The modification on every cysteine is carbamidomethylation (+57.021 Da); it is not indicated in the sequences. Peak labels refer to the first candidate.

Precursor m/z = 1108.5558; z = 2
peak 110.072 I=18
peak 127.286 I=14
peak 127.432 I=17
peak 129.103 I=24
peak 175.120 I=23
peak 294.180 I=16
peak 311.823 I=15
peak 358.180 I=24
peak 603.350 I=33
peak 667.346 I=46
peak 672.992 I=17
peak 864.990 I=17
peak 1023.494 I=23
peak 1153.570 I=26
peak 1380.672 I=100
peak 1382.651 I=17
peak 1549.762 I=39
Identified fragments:
667.346  y5
1023.494  b9
1549.762  b14
129.103  y1-H2O
603.350  y5-CH4SO
358.180  int. PLM[+15.9949]
110.072  H immonium
Proposed sequence: KLGHNEQDTPSLTQPLM[+15.9949]YK - 0.60; or another sequence or form - 0.40

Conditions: Derived from Bordetella bronchiseptica. Recorded for this sample: material: cells; medium: Stainer-Scholte medium. The peptides come from proteins digested with trypsin. Mass spectrometer used: Q Exactive.